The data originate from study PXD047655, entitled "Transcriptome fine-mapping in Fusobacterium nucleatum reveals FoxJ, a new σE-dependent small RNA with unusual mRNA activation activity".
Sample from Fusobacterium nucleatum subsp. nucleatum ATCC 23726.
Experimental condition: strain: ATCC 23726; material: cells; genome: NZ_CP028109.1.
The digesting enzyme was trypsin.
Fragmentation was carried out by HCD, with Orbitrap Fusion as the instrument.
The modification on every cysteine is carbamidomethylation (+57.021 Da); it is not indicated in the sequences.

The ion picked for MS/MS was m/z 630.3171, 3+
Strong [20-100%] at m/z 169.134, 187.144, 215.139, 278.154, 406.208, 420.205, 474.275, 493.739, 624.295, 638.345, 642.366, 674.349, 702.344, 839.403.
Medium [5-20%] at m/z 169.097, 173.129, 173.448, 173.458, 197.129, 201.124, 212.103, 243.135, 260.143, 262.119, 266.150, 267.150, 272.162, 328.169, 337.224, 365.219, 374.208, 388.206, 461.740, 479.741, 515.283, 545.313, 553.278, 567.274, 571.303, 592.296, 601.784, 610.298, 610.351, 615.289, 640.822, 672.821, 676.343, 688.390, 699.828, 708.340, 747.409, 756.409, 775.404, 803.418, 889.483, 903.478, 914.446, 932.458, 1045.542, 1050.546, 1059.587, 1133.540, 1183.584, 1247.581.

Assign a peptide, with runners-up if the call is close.
RPM[+15.9949]IGMHFFNPAPVMK, 95%

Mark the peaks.
278.154  y2
474.275  y4
545.313  y5
642.366  y6
756.409  y7
903.478  y8
1050.546  y9
571.303  b5
702.344  b6
839.403  b7
420.205  b7^2
493.739  b8^2
1133.540  b9
567.274  b9^2
1247.581  b10
624.295  b10^2
672.821  b11^2
708.340  b12^2
260.143  y2-18
638.345  b6-64
775.404  b7-64
1183.584  b10-64
615.289  b10-18^2
699.828  b12-17^2
674.349  a6
169.097  internal PA
169.134  internal PV-28
197.129  internal PV
212.103  internal NP
262.119  internal FN
266.150  internal PAP
328.169  internal PVM
365.219  internal PAPV